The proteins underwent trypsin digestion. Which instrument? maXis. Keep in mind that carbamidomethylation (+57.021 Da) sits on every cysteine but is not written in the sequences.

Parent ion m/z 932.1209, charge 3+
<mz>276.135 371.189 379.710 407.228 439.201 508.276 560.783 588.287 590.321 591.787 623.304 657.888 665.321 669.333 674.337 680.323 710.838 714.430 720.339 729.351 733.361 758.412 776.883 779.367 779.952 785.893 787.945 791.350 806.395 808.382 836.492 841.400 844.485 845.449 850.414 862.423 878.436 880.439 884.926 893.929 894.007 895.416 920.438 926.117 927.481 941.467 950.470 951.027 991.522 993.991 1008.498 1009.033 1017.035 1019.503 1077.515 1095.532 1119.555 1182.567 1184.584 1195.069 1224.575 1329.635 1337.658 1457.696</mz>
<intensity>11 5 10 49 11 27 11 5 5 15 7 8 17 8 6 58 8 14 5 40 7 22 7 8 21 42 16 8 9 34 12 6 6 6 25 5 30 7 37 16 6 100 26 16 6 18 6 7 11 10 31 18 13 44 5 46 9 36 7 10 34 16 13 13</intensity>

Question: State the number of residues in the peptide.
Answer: A total of 24 residues.

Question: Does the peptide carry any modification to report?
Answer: Modifications to report: none.

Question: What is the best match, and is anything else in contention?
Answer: KGFETLDEVYFQLESLSQGDTPYK (confidence 0.99)

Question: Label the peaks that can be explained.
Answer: 276.135 (internal-FQ), 371.189 (internal-QLE), 407.228 (y3), 439.201 (internal-YFQ), 508.276 (y4), 591.787 (b10^2+), 623.304 (y5), 665.321 (b11^2+), 669.333 (y12^2+), 680.323 (y6), 720.339 (b12-H2O^2+), 729.351 (b12^2+), 733.361 (y13^2+), 776.883 (b13-H2O^2+), 785.893 (b13^2+), 791.350 (y7-NH3), 808.382 (y7), 850.414 (b14^2+), 884.926 (b15-H2O^2+), 893.929 (b15^2+), 895.416 (y8), 920.438 (b8), 926.117 (parent-H2O^3+), 941.467 (b16-H2O^2+), 950.470 (b16^2+), 993.991 (b17^2+), 1008.498 (y9), 1019.503 (b9), 1077.515 (y10-H2O), 1095.532 (y10), 1182.567 (b10), 1224.575 (y11), 1329.635 (b11), 1337.658 (y12), 1457.696 (b12)

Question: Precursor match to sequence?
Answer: Calculated m/z 932.1201 implies an error of +0.8 ppm.

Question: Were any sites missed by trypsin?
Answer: The enzyme failed to cut after K1, giving a count of 1.

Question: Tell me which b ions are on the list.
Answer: b8, b9, b10, b11, b12, b13, b14, b15, b16 and b17.

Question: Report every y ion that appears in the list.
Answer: y3, y4, y5, y6, y7, y8, y9, y10, y11, y12 and y13.